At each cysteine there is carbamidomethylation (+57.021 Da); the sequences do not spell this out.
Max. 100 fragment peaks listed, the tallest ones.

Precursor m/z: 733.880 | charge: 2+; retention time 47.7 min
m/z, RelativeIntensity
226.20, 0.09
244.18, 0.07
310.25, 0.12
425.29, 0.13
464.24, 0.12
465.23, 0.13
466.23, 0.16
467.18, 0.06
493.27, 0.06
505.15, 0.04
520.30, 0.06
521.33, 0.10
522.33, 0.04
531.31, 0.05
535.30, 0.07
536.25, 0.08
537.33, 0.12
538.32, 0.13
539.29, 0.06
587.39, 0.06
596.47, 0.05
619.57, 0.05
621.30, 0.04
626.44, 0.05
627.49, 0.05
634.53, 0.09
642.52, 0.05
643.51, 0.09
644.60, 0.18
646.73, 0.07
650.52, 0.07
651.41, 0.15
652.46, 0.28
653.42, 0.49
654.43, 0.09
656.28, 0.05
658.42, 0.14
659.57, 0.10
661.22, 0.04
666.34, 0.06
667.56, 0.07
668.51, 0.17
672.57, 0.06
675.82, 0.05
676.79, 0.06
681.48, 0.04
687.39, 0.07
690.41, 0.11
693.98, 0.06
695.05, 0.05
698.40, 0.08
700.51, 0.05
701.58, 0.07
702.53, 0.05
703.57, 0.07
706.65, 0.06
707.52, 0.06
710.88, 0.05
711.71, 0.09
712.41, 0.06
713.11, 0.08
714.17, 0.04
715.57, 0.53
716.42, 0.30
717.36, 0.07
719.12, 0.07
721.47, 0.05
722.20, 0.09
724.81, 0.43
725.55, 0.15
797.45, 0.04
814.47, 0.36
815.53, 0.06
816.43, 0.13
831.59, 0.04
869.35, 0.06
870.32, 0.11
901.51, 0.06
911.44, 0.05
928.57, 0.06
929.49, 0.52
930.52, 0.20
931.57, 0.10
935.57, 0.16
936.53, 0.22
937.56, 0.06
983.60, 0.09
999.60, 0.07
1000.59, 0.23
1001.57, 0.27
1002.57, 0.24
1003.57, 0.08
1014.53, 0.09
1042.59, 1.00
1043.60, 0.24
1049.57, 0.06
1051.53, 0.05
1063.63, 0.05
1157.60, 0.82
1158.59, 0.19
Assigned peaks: 310.25 -> y2+, 425.29 -> y3+, 538.32 -> y4+, 651.41 -> y5+, 936.53 -> y7+, 1051.53 -> y8+, 690.41 -> y11++, 531.31 -> b5+, 687.39 -> b6+, 816.43 -> b7+, 929.49 -> b8+, 465.23 -> b8++, 1042.59 -> b9+, 1157.60 -> b10+, 643.51 -> b11++, 520.30 -> y4-H2O+, 521.33 -> y4-NH3+, 911.44 -> b8-H2O+, 901.51 -> a8+, 1014.53 -> a9+, 724.81 -> parent-H2O++, 522.33 -> y4-NH3+ iso1, 539.29 -> y4+ iso1, 930.52 -> b8+ iso1, 937.56 -> y7+ iso1, 1043.60 -> b9+ iso1, 1158.59 -> b10+ iso1
Proposed sequence: SSQLDRELIDKY
Assignment confidence: 0.99
PTMs: none
Intensity explained: 41%
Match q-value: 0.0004
Protein match: Desmocollin-2 (DSC2, Q02487)
Residues: 308-319
Species: Homo sapiens
Observed mass: 1465.745 Da
Specificity: one end was not made by the enzyme
Residues whose order the peaks leave open: S2-L4

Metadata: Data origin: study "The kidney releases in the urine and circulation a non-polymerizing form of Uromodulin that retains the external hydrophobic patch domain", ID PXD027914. Sample source (organism): Homo sapiens. Conditions of this sample: method: Orbitrap Fusion Lumos, chymotrypsin digest, CID. Proteolytic enzyme: chymotrypsin. Fragment ions were generated by CID. Expect fragment mass errors of up to 0.5 m/z.